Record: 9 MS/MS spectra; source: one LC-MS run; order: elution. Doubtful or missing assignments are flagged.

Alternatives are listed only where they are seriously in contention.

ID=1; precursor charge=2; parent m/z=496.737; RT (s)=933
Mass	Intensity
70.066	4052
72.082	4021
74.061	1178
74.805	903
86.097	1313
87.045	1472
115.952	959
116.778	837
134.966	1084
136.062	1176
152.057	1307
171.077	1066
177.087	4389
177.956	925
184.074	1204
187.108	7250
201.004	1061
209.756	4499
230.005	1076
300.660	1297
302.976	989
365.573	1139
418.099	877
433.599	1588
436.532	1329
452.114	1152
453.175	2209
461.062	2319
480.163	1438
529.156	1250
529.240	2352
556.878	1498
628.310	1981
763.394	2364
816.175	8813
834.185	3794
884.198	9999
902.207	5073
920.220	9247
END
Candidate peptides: none found

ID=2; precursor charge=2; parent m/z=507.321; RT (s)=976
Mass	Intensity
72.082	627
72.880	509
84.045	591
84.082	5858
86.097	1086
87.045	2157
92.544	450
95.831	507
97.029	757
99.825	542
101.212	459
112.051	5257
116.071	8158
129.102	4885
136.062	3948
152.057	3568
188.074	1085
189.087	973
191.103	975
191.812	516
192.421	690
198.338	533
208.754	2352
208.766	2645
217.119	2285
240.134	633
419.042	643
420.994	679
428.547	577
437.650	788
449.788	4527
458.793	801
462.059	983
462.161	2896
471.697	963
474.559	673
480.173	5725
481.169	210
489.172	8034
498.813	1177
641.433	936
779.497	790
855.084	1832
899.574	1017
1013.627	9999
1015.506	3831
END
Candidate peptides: unknown

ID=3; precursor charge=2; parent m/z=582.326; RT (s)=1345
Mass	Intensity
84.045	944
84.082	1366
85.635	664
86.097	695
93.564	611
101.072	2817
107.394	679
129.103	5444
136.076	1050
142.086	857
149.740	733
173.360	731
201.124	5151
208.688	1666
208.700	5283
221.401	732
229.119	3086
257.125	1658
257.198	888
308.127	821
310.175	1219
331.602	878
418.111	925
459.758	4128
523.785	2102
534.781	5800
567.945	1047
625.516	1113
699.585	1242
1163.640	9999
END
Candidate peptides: no confident match

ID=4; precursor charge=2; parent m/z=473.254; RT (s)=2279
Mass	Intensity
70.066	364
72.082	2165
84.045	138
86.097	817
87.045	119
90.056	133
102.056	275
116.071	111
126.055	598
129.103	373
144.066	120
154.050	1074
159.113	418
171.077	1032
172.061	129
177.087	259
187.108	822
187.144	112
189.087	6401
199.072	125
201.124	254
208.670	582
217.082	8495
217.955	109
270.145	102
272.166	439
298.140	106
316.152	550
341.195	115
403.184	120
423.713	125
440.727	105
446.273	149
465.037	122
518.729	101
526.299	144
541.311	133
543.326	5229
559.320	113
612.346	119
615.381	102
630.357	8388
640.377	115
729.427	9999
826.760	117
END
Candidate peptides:
- SEVSPRISA: 99%
Matched intensity: 89%
Residues whose order the peaks leave open: S1-E2, R6-I7
Marked peaks: 70.07 P immonium | 72.08 V immonium | 84.05 E-H2O immonium | 86.10 L/I immonium | 90.06 y1 | 102.06 E immonium | 159.11 internal VS-CO | 177.09 y2 | 187.11 internal VS | 189.09 a2 | 199.07 b2-H2O | 201.12 internal IS | 217.08 b2 | 272.17 y5²⁺ | 298.14 b3-H2O | 316.15 b3 | 341.20 internal SPR | 403.18 b4 | 446.27 y4 | 526.30 y5-NH3 | 543.33 y5 | 612.35 y6-H2O | 630.36 y6 | 729.43 y7

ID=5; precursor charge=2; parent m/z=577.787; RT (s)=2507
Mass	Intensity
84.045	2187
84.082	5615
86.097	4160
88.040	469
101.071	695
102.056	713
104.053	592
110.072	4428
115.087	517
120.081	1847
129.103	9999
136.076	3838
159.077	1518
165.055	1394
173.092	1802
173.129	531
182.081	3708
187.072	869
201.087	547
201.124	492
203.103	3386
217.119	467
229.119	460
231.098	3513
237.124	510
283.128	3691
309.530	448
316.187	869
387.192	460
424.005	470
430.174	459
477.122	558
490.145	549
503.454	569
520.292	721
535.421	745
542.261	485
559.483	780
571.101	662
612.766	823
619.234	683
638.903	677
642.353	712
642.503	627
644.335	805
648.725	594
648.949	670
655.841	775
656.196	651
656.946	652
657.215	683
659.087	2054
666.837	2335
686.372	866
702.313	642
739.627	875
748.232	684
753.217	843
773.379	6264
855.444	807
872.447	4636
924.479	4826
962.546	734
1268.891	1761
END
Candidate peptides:
- TEVSRAEVTY: 95%
Matched intensity: 38%
Residues whose order the peaks leave open: T1-E2, V3-A6
Marked peaks: 84.05 E-H2O immonium | 102.06 E immonium | 136.08 Y immonium | 182.08 y1 | 203.10 a2 | 231.10 b2 | 283.13 y2 | 387.19 b7²⁺ | 644.34 b6 | 773.38 b7 | 872.45 b8 | 924.48 y8

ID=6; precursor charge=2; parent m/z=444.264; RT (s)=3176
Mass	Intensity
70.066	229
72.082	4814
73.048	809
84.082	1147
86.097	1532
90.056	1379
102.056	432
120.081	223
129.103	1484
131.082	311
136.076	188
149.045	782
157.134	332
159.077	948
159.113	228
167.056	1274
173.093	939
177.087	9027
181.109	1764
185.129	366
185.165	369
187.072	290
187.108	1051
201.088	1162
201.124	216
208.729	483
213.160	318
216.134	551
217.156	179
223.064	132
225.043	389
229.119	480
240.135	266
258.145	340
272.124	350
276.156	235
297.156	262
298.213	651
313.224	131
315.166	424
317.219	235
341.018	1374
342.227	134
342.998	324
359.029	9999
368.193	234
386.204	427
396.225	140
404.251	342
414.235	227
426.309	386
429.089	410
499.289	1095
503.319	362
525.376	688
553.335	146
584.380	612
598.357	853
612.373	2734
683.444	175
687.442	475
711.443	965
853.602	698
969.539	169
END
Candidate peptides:
- GEKALLVSA: 98%
Matched intensity: 52%
Residues whose order the peaks leave open: G1-E2
Marked peaks: 72.08 V immonium | 84.08 K-NH3 immonium | 86.10 L/I immonium | 90.06 y1 | 102.06 E immonium | 157.13 internal AL-CO | 159.08 a2 | 159.11 internal VS-CO | 177.09 y2 | 185.13 internal AL | 185.17 internal LV-CO | 187.07 b2 | 187.11 internal VS | 213.16 internal LV | 258.15 y3-H2O | 276.16 y3 | 297.16 b3-H2O | 298.21 internal ALL | 313.22 internal KAL | 315.17 b3 | 342.23 y7-H2O²⁺ | 368.19 b4-H2O | 386.20 b4 | 426.31 internal KALL | 499.29 b5 | 584.38 a6 | 612.37 b6 | 683.44 y7-H2O | 711.44 b7

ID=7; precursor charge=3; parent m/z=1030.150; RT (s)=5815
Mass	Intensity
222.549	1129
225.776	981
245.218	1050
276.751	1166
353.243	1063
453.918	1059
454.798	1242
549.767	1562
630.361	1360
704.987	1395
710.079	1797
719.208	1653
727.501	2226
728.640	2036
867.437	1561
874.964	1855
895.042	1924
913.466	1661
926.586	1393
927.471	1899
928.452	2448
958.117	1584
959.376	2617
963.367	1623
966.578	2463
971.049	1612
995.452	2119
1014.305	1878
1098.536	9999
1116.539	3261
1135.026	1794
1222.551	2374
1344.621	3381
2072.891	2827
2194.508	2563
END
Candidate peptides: unidentified

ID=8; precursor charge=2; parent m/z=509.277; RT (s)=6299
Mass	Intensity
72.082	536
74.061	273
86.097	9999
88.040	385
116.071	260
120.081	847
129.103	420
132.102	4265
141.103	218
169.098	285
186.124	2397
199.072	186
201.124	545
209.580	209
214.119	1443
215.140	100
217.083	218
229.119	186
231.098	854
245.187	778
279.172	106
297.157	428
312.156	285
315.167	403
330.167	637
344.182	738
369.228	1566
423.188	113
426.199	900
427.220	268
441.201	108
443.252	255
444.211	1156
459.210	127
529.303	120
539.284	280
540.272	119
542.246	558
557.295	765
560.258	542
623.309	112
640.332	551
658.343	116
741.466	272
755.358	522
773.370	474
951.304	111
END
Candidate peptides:
- NVTELTDLL: 90%
Matched intensity: 83%
Residues whose order the peaks leave open: N1-V2
Marked peaks: 72.08 V immonium | 74.06 T immonium | 86.10 L/I immonium | 88.04 D immonium | 132.10 y1 | 186.12 a2 | 199.07 internal TD-H2O | 201.12 internal VT | 214.12 b2 | 215.14 internal LT | 217.08 internal TD | 229.12 internal DL | 231.10 internal TE | 245.19 y2 | 297.16 b3-H2O | 312.16 internal VTE-H2O | 315.17 b3 | 330.17 internal VTE | 344.18 internal TEL | 426.20 b4-H2O | 443.25 y4-H2O | 444.21 b4 | 459.21 internal ELTD | 529.30 a5 | 539.28 b5-H2O | 540.27 b5-NH3 | 557.30 b5 | 640.33 b6-H2O | 658.34 b6 | 755.36 b7-H2O | 773.37 b7

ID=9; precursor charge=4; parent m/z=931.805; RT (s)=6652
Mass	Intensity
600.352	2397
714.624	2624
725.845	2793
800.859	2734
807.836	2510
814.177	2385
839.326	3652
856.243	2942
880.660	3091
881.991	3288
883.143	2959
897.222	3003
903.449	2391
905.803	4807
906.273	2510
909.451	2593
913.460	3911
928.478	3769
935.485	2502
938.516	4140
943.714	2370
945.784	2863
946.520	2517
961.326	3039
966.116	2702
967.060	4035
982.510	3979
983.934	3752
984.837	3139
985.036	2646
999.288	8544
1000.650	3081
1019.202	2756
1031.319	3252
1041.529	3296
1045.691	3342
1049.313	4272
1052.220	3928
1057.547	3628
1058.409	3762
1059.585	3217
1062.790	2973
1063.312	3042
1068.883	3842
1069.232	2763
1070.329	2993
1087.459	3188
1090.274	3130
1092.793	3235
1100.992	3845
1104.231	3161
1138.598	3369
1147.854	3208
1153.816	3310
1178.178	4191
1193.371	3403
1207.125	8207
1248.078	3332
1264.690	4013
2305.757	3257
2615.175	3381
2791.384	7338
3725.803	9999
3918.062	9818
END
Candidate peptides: not identified

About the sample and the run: The biological material was derived from Homo sapiens. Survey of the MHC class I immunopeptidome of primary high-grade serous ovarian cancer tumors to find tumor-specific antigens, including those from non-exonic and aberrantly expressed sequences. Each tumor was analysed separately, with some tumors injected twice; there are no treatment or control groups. The sample: material: ovarian tumor tissue; clinical group: high-grade serous ovarian carcinoma; extract: MHC class I immunoprecipitated peptides (W6/32). The samples were not digested with a protease. These spectra were measured on Q Exactive HF.